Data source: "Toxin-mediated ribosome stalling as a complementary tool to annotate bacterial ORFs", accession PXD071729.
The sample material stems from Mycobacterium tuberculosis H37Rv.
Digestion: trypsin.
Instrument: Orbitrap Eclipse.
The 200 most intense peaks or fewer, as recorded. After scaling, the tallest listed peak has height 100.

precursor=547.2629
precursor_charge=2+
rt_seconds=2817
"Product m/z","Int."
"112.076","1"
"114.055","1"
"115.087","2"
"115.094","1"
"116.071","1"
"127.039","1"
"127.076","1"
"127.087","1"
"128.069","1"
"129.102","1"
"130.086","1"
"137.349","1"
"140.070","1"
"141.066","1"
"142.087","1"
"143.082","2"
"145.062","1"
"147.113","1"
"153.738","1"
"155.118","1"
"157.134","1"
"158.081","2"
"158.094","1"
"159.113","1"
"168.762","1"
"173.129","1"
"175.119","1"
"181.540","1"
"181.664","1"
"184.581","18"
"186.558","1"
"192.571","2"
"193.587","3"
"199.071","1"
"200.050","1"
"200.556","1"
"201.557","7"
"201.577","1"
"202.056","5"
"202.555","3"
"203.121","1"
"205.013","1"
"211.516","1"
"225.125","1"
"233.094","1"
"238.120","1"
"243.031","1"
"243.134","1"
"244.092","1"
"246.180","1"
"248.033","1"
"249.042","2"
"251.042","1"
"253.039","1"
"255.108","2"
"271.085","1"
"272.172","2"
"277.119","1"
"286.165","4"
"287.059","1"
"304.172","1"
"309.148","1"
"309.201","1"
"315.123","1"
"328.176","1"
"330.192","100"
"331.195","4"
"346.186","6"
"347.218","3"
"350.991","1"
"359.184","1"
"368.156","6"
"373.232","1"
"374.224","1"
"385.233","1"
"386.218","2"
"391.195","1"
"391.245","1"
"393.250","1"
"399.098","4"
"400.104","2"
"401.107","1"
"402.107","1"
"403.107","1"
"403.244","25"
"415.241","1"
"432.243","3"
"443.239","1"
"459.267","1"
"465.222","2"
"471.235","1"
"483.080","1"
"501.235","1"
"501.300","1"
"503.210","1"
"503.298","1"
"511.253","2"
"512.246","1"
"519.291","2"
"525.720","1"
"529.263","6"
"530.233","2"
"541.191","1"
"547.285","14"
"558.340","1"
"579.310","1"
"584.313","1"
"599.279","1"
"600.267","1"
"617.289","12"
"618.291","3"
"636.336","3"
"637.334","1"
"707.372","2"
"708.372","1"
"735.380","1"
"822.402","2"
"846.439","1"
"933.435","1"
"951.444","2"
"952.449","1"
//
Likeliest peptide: AAEDAGADFVK
P(correct): 90%
Modified residues: none | Calculated mass: 1092.5088 Da | Cleavages seen: 8 of 10 | Observed mass: 1092.511 Da | Order taken from the database: A7-D8
Assignments:
y6: 636.336
y7: 707.372
y8: 822.402
a2: 115.087
b2: 143.082
y9: 951.444
y1-H2O: 129.102
y6 13C: 637.334
y9-H2O: 933.435
y1: 147.113
y7 13C: 708.372
y5: 579.310
y3: 393.250
y1-NH3: 130.086
y2: 246.180
y9 13C: 952.449